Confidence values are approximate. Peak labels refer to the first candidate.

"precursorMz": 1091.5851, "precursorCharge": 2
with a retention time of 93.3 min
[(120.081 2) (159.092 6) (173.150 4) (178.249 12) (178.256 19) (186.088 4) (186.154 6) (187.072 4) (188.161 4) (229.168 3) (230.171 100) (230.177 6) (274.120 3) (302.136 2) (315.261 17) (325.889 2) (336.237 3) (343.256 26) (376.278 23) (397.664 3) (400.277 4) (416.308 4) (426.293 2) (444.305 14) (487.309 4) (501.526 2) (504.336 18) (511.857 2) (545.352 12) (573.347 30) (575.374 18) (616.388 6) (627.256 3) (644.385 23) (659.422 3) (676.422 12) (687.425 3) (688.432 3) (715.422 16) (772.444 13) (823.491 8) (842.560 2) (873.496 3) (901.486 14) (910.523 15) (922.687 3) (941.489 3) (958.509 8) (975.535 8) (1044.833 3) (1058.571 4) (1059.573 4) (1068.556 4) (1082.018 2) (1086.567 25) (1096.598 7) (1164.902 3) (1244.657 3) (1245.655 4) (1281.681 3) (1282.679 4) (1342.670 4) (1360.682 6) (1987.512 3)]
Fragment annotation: intact tag = 230.171; b3 = 573.347; b1 = 343.256; b9 = 1086.567; y1 = 376.278; b4 = 644.385; y3 = 575.374; y2 = 504.336; a1 = 315.261; b5 = 715.422; y6 = 910.523; b2 = 444.305; b7 = 901.486; b6 = 772.444; a3 = 545.352; y4 = 676.422; y5 = 823.491; b8 = 958.509; y7 = 1096.598; a4 = 616.388; immonium W = 159.092; y2-NH3 = 487.309; a9+i = 1059.573; internal-GE = 187.072; a9 = 1058.571; internal-GQ = 186.088; a2 = 416.308; b9-H2O = 1068.556; y9+i = 1282.679; a5 = 687.425; y9 = 1281.681; a7 = 873.496; internal-WS = 274.120; b2-H2O = 426.293; internal-TEA = 302.136; immonium F = 120.081
Matches: {"(+229.16)-LTEAAGEGQWSFTAQK(+229.16)": "99%"}
Mods: a TMT 6/10/11-plex tag on the N-terminus and a TMT 6/10/11-plex tag on K16
Precursor error: +3.9 ppm
Intensity explained: 79%
Protein match: ResB family protein (Dhaf_3358, B8G2M6)
Taxon: Desulfitobacterium hafniense
Precursor neutral mass: 2181.156 Da
Residues the ladder does not order: none

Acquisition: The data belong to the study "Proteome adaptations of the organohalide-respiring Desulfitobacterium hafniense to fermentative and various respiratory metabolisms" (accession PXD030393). This sample is of Desulfitobacterium hafniense DCB-2 origin. Sample details: strain: DCB-2; material: cells; extract: OFF-Gel peptide fraction; fraction: 02. Enzyme: trypsin. Instrument = Orbitrap Fusion Lumos; fragmentation = HCD.